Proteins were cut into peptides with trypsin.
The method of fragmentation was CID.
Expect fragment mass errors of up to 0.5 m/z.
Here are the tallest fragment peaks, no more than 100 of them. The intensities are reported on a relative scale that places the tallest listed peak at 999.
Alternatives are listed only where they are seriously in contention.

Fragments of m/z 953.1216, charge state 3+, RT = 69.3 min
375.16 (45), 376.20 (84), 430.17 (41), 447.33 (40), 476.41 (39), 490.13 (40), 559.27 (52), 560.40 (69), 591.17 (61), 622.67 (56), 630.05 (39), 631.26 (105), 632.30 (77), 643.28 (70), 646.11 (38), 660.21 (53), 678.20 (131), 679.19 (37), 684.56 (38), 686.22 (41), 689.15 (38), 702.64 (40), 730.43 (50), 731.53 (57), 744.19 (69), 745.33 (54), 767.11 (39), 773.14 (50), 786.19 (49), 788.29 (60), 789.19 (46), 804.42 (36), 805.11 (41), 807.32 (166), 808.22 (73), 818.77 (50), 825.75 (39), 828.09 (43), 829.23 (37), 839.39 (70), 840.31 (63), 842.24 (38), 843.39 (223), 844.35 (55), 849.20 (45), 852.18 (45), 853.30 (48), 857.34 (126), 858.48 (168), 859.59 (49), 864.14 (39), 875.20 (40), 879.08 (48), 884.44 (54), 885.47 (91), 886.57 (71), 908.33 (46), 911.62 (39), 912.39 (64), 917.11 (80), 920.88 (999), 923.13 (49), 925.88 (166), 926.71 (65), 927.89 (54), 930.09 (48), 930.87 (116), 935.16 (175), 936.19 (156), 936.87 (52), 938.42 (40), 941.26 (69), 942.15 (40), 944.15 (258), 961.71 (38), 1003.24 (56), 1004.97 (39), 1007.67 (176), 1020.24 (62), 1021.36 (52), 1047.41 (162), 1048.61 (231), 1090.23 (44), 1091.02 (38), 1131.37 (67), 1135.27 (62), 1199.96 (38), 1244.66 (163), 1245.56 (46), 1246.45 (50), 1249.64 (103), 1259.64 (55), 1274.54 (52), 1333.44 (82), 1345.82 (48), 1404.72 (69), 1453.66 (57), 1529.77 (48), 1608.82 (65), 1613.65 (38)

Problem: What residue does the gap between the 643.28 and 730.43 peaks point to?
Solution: Gap 87.15: serine (S), residue mass 87.03.

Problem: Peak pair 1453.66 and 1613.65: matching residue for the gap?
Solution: gap=159.99; residue=cysteine (C) with carbamidomethylation; residue mass=160.03

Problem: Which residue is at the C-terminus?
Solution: Arginine, i.e. R.

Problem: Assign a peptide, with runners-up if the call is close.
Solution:
  (+229.16)-WVQSIC(+57.02)QIC(+57.02)GFNQAEESTDSLR - firm, 99%

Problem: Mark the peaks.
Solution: {"y3": 375.16, "y4": 490.13, "y5": 591.17, "y6": 678.20, "y7": 807.32, "y11": 1249.64, "y13": 1453.66, "y14": 1613.65, "b3": 643.28, "b4": 730.43, "b5": 843.39, "b7": 1131.37, "b8": 1244.66, "b9": 1404.72, "b11": 1608.82, "b13++": 925.88, "y6-H2O": 660.21, "b13-H2O++": 917.11, "y17++ or y9": 1007.67, "b21-H2O++ or b21-NH3++": 1333.44, "y6 isotope": 679.19, "y7 isotope": 808.22, "b5 isotope": 844.35, "b8 isotope": 1245.56}

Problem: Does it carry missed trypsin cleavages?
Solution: No site was missed.

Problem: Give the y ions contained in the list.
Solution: y3, y4, y5, y6, y7, y11, y13 and y14.

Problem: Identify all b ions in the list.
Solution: b3, b4, b5, b7, b8, b9, b11 and b13.